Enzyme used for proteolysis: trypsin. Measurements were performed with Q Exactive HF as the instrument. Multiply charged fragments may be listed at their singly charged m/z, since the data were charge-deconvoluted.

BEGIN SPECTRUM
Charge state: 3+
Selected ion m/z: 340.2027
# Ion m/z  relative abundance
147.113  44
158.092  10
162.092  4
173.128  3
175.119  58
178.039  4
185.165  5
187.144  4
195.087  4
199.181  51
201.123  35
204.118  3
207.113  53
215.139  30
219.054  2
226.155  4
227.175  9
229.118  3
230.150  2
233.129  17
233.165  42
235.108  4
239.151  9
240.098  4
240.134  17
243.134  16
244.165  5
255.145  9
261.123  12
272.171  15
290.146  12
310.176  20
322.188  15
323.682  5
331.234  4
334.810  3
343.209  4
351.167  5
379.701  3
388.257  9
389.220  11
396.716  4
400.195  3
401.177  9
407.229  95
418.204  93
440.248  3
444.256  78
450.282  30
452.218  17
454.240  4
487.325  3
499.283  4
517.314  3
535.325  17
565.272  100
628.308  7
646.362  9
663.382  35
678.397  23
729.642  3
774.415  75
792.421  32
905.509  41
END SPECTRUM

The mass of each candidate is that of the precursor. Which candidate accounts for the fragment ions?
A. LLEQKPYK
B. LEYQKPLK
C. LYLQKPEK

A: LLEQKPYK.

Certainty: 0.99
Fragment ions: 147.113 (y1) | 310.176 (y2) | 407.229 (y3) | 204.118 (y3^2) | 535.325 (y4) | 663.382 (y5) | 792.421 (y6) | 396.716 (y6^2) | 905.509 (y7) | 227.175 (b2) | 389.220 (y3-H2O) | 517.314 (y4-H2O) | 646.362 (y5-NH3) | 323.682 (y5-NH3^2) | 774.415 (y6-H2O) | 444.256 (y7-H2O^2) | 199.181 (a2) | 215.139 (int LE-CO) | 226.155 (int KP) | 233.129 (int PY-CO) | 243.134 (int LE) | 261.123 (int PY)